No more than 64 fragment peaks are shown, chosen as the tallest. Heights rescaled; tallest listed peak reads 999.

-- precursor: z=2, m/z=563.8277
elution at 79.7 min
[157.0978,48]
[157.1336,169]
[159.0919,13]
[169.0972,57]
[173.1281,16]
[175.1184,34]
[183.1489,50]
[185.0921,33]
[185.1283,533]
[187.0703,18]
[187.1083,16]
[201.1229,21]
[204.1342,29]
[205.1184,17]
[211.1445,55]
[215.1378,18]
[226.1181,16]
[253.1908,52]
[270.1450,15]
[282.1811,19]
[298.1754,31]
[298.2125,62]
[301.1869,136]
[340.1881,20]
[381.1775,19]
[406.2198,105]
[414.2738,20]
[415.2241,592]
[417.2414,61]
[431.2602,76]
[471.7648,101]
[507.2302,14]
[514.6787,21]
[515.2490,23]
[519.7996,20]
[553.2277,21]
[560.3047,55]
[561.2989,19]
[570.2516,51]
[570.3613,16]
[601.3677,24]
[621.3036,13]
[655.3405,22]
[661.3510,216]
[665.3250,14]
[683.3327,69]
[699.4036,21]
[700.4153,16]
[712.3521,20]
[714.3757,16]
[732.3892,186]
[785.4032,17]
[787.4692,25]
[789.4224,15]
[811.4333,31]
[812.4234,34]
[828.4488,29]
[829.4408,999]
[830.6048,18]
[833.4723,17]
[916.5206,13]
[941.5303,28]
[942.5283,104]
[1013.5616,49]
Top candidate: LALPATEGNIK - 0.99
PTMs: none
Elemental formula: C50H87N13O16
Mass error: +1.3 ppm
Explained intensity: 76%
Backbone bonds with an ion: 7 of 10
Protein: Large ribosomal subunit protein bL9 (rplI, O67830)
Location: 35-45
Observed mass: 1125.641 Da
Ion assignments:
829.4408 y8
415.2241 y8++
185.1283 b2
661.3510 y6
732.3892 y7
157.1336 a2
406.2198 y8-H2O++
942.5283 y9
471.7648 y9++
431.2602 y4
298.2125 b3
169.0972 int. PA
211.1445 int. LP
560.3047 y5
570.2516 int. PATEGN
183.1489 int. LP-CO
1013.5616 y10
811.4333 y8-H2O
282.1811 int. ALP
187.0703 int. EG
714.3757 y7-H2O
270.1450 int. PAT

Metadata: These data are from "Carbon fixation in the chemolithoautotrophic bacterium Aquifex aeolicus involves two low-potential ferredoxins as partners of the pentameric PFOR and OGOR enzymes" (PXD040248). Species sampled: Aquifex aeolicus. Conditions of this sample: strain: VF5; material: cells; medium: SME mineral medium with thiosulfate under H2/CO2; time: late exponential phase; extract: total protein extract (5% SDS), S-Trap digestion. Enzymatic digestion was performed using trypsin. Acquisition: HCD on Q Exactive.